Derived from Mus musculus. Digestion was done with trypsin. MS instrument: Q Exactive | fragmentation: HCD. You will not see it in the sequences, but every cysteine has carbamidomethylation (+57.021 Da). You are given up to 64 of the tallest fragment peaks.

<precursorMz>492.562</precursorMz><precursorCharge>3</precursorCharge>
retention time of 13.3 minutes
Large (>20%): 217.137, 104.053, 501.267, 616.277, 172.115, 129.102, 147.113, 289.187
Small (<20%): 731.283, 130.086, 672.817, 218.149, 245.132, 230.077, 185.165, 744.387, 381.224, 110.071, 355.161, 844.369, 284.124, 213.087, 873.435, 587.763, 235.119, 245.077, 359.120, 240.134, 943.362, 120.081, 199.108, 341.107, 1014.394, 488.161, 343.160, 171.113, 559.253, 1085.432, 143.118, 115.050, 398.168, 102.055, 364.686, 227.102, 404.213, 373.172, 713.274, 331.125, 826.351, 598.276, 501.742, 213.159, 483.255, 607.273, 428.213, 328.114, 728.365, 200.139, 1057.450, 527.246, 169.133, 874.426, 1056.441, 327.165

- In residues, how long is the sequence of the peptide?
  Peptide length = 14 residues.

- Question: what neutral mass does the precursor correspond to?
  From (m/z − 1.00728) × 3 we get 1474.664 Da.

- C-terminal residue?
  Lysine (K).

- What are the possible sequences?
  #1 MLGGDEEKDPDAAK	secure, 99%

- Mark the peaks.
  102.055 -> immonium E, 104.053 -> immonium M, 115.050 -> internal-GG, 129.102 -> y(1)-H2O, 130.086 -> y(1)-NH3, 143.118 -> internal-LG-CO, 147.113 -> y(1), 171.113 -> internal-LG, 200.139 -> y(2)-H2O, 213.087 -> internal-DP, 217.137 -> a(2), 218.149 -> y(2), 230.077 -> internal-GGD, 245.077 -> internal-DE, 245.132 -> b(2), 284.124 -> internal-PDA, 289.187 -> y(3), 328.114 -> internal-DPD, 343.160 -> internal-LGGD, 355.161 -> internal-PDAA, 359.120 -> internal-GGDE, 373.172 -> internal-EKD, 404.213 -> y(4), 428.213 -> y(8)-H2O^2, 483.255 -> y(5)-H2O, 501.267 -> y(5), 501.742 -> y(9)^2, 559.253 -> y(10)^2, 587.763 -> y(11)^2, 598.276 -> y(6)-H2O, 607.273 -> y(12)-H2O^2, 616.277 -> y(12)^2, 672.817 -> y(13)^2, 744.387 -> y(7), 873.435 -> y(8)